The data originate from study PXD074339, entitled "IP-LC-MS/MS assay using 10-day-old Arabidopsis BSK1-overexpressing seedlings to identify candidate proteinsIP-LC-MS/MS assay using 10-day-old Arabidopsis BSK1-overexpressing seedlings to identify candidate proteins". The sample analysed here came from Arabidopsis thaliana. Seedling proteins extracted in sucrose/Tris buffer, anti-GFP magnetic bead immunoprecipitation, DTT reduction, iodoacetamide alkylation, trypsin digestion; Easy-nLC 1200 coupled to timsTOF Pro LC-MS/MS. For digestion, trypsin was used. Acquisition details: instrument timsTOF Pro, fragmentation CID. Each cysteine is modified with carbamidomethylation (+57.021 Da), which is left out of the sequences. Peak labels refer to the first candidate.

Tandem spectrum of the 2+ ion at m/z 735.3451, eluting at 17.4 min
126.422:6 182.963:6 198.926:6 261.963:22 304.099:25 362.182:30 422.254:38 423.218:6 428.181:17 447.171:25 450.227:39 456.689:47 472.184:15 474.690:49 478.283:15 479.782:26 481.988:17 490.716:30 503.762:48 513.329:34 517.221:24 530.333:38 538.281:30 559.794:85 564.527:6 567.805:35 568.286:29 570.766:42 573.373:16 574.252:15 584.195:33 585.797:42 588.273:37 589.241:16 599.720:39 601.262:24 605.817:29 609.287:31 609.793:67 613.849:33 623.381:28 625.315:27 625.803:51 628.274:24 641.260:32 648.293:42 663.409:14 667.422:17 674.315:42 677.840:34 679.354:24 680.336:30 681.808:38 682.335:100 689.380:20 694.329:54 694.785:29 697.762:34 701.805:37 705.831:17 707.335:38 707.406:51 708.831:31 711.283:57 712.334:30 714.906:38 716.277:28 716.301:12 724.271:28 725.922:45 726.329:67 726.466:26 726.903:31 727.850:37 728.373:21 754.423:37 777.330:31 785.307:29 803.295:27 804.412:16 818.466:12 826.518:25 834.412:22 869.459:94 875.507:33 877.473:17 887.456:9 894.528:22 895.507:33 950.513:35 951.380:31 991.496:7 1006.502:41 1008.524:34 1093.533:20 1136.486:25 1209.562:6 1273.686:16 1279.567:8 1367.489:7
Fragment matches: y7 (869.459), p-H2O^2+ (726.329), y8^2+ (503.762), b11^2+ (648.293), y8 (1006.502), y4 (530.333), y6 (754.423), b7-H2O (785.307), b6 (716.277), y10^2+ (625.315), b7 (803.295)
Suggested sequence: GYDQHDSHELLR
Assignment confidence: 0.90
Mods: none
Molecular formula: C62H92N20O22
Mass error: +4.2 ppm
Bond coverage: 7 of 11
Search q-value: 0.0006
Neutral mass: 1468.676 Da
Order taken from the database: G1-Y2, D3-Q4, E9-L11